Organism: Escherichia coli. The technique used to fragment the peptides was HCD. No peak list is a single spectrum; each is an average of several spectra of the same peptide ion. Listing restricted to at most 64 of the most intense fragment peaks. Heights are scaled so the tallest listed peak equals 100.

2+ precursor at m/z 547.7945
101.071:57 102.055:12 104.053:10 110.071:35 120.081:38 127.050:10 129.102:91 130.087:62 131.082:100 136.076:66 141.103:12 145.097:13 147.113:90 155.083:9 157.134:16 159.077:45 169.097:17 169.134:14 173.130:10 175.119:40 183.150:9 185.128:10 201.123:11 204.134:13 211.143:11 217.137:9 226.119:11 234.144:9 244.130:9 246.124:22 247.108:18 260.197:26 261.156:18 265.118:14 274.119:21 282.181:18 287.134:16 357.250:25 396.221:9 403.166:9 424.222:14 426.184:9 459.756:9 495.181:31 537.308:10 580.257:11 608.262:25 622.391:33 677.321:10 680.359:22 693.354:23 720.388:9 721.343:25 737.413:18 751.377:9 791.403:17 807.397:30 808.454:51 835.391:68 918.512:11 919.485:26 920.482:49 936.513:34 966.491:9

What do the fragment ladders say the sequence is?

The precursor ion at m/z 547.7945 carries charge 2+, so its neutral mass is 1093.574 Da.

y series, read from the C-terminus, starting from water plus a proton (19.018):
y1 147.113: +128.095 = K
y2 260.197: +113.084 = L/I
y? 737.413: +477.216 = a gap, not read here
y? 808.454: +71.041 = A
y? 936.513: +128.059 = Q
Final y -> MH+: 158.07 = perhaps A + S, or G + T (order unknown)

The b series goes from the N-terminus, and its starting value is a proton (1.007):
b2 159.077: +158.070 = perhaps A + S, or G + T (order unknown)
b3 287.134: +128.057 = Q
b? 495.181: +208.047 = a gap, not read here
b? 608.262: +113.081 = L/I
b? 721.343: +113.081 = L/I
b? 835.391: +114.048 = N
Subtract the last b ion from the whole peptide (MH+, less water): 241.18 = perhaps K + L/I (order unknown)

b 495.181 plus y 737.413 differs from the neutral mass plus two protons by 137.01 = D(+21.98)

So far the sequence reads [158.070]QAD[+21.9819]LLNLK, with masses in place of the unread parts. L is written for L/I.

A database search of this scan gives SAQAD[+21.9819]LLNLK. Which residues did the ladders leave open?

The gap of 158.070 is SA, calculated 158.069.
Whole peptide: calculated 1093.574 Da, measured 1093.574.

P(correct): 0.99
Fragment annotation: y1+ +K = 147.113 | y2+ +L = 260.197 | y6+ = 737.413 | y7+ +A = 808.454 | y8+ +Q = 936.513 | b2+ +SA = 159.077 | b3+ +Q = 287.134 | b5+ +AD[+21.9819] = 495.181 | b6+ +L = 608.262 | b7+ +L = 721.343 | b8+ +N = 835.391 | y1-H2O+ = 129.102 | y1-NH3+ = 130.087 | y6-NH3+ = 720.388 | y7-NH3++ = 396.221 | y8-NH3+ = 919.485 | y8-H2O++ = 459.756 | a2+ = 131.082 | a7+ = 693.354 | a8+ = 807.397 | Imm-Q = 101.071